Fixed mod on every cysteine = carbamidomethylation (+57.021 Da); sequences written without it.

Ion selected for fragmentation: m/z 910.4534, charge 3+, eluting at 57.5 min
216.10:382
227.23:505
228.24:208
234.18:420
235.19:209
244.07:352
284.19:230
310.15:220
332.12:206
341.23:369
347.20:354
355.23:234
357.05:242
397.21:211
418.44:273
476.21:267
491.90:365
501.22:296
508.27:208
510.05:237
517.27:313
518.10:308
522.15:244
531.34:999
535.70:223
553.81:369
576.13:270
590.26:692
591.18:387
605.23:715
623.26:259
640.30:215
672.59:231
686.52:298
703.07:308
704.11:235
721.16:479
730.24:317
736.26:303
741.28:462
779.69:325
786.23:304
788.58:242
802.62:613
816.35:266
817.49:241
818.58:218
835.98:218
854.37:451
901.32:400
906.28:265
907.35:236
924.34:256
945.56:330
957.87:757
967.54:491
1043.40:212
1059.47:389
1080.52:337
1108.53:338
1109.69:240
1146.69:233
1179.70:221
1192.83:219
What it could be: {"IISGHDLSTHFYSYYELLNELSK": "99%"}
PTMs: none
Elemental formula: C126H185N29O39
Calculated monoisotopic mass: 2728.3384 Da
Precursor error: -0.0 ppm
Matched intensity: 37%
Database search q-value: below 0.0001
Measured neutral mass: 2728.338 Da
Order not fixed by the main ion series: S3-H5, S8-T9, F11-Y12, S22-K23
Peaks accounted for:
m/z 227.23: b2
m/z 234.18: y2
m/z 347.20: y3
m/z 476.21: y4
m/z 508.27: b5
m/z 531.34: b10^2+
m/z 590.26: y5
m/z 605.23: b11^2+ or b6-H2O
m/z 623.26: b6
m/z 686.52: b12^2+
m/z 703.07: y17^3+
m/z 730.24: b13^2+
m/z 736.26: b7
m/z 816.35: y7
m/z 924.34: b9
m/z 945.56: y8
m/z 957.87: b16^2+
m/z 1108.53: y9
m/z 1109.69: y9 isotope

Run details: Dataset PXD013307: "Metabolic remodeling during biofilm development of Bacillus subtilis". The sample material stems from Bacillus subtilis subsp. subtilis NCIB 3610 = ATCC 6051 = DSM 10. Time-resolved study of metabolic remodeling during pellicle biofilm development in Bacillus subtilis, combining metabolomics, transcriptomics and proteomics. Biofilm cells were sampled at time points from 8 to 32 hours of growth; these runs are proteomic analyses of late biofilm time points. Experimental condition: strain: NCIB 3610; material: pellicle biofilm cells; time: 32 h. The peptides come from proteins digested with trypsin. Fragmentation method: HCD. Fragments were measured at unit resolution, so match them within 0.5 m/z.